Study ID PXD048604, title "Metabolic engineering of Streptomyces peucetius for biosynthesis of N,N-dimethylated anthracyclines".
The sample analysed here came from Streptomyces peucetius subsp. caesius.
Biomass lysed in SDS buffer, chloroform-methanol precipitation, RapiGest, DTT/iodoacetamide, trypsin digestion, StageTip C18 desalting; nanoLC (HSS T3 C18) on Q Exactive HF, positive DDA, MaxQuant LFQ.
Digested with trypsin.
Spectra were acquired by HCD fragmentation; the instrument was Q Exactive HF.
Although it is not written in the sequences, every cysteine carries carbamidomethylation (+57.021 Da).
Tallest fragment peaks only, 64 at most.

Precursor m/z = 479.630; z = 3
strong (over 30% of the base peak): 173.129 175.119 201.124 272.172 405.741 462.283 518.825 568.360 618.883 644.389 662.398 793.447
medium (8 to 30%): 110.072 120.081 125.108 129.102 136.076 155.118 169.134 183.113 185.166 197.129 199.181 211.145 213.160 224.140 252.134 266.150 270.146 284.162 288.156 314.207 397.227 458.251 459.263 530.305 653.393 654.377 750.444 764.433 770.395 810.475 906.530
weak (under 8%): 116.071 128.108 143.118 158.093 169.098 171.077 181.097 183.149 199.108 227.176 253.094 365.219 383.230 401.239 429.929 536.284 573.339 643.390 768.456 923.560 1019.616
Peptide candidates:
1) LSTVILPVRPWR: confident
PTMs: none
Matched intensity: 74%
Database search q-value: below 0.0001
Residues whose order the peaks leave open: P7-R9, P10-W11
Ion assignments: 158.093 = y1-NH3, 169.134 = int. PV-CO, 173.129 = a2, 175.119 = y1, 183.113 = b2-H2O, 183.149 = int. LP-CO, 185.166 = int. VI-CO, 197.129 = int. PV, 199.181 = int. IL-CO, 201.124 = b2, 211.145 = int. LP, 213.160 = int. VI, 227.176 = int. IL, 270.146 = int. STV-H2O, 284.162 = b3-H2O, 288.156 = int. STV, 314.207 = int. TVI, 383.230 = b4-H2O, 397.227 = y6-NH3(2+), 401.239 = b4, 405.741 = y6(2+), 458.251 = y3, 462.283 = y7(2+), 518.825 = y8(2+), 568.360 = y9(2+), 618.883 = y10(2+), 653.393 = y11-H2O(2+), 662.398 = y11(2+), 793.447 = y6-NH3, 810.475 = y6, 906.530 = y7-NH3, 923.560 = y7, 1019.616 = y8-NH3